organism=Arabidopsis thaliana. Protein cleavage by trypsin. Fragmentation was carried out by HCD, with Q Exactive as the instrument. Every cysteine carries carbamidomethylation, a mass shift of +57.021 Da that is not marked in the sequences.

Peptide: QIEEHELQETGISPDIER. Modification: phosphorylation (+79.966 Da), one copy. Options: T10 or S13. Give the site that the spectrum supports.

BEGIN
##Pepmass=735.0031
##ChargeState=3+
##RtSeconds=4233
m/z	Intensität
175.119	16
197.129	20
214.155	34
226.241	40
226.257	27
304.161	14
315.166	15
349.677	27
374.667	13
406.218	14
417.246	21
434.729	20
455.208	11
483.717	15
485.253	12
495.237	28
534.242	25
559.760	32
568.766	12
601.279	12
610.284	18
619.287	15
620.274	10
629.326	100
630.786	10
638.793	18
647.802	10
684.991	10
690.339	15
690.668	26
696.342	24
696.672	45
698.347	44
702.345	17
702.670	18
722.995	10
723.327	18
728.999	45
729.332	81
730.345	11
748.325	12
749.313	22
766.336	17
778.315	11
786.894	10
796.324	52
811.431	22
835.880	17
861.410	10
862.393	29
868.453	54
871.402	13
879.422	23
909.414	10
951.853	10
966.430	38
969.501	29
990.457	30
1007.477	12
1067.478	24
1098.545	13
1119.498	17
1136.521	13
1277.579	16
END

S13 bears the modification, and the peptide is QIEEHELQETGIS[Phospho]PDIER. ion(s): y8(2+) at 483.717, y6 at 796.324 and y8 at 966.430 | fits: S13 | does not fit: T10.

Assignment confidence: high, 99%
What each peak is:
y1: 175.119
a2: 214.155
y2: 304.161
y5(2+): 315.166
y6-H3PO4(2+): 349.677
b6-H2O(2+): 374.667
y7-H3PO4(2+): 406.218
y3: 417.246
y8-H3PO4(2+): 434.729
y7(2+): 455.208
y8(2+): 483.717
y9-H3PO4(2+): 485.253
b8-H2O(2+): 495.237
y9(2+): 534.242
b9-H2O(2+): 559.760
b9(2+): 568.766
b10-H2O(2+): 610.284
b10(2+): 619.287
b5-NH3: 620.274
y5: 629.326
b11-H2O(2+): 638.793
b11(2+): 647.802
y6-H3PO4: 698.347
precursor-H3PO4(3+): 702.345
precursor-H2O(3+): 728.999
precursor-NH3(3+): 729.332
b6-H2O: 748.325
b6-NH3: 749.313
b6: 766.336
y6-H2O: 778.315
y6: 796.324
y7-H3PO4: 811.431
b7-H2O: 861.410
b7-NH3: 862.393
y8-H3PO4: 868.453
b7: 879.422
y7: 909.414
y8: 966.430
y9-H3PO4: 969.501
b8-NH3: 990.457
b8: 1007.477
y9: 1067.478
y10-H3PO4: 1098.545
b9-NH3: 1119.498
b9: 1136.521